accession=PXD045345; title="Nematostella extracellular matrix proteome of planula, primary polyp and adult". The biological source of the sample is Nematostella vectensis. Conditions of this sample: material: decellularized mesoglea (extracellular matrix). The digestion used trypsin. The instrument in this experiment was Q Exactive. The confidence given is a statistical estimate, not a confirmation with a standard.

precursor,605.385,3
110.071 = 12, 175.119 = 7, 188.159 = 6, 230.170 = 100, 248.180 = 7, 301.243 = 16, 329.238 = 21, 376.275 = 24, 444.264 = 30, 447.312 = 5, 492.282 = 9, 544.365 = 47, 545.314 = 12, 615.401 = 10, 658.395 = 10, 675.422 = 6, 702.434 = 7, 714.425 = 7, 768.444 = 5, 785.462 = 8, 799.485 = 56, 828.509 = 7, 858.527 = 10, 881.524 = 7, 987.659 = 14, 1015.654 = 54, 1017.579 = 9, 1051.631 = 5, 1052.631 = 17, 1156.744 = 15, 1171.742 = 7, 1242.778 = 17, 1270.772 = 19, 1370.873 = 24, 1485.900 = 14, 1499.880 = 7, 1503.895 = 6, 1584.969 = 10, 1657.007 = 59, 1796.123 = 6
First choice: (tmt)-VDTIK(tmt)PSAPAK(tmt) [firm, 99%]
Theoretical neutral mass: 1813.1282 Da; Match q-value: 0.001; Source protein: Neuroglian (NEMVEDRAFT_v1g240518, A7RT95); Order not shown by the fragments: none
Explained peaks: 376.275 [y_1 +K(tmt)], 447.312 [y_2 +A], 544.365 [y_3 +P], 615.401 [y_4 +A], 702.434 [y_5 +S], 799.485 [y_6 +P], 1156.744 [y_7 +K(tmt)], 1370.873 [y_9 +TI], 1485.900 [y_10 +D], 329.238 [b_1 +(tmt)-V], 444.264 [b_2 +D], 545.314 [b_3 +T], 658.395 [b_4 +I], 1015.654 [b_5 +K(tmt)], 1270.772 [b_8 +PSA], 301.243 [a_1], 987.659 [a_5], 1242.778 [a_8], 230.170 [cleaved tag]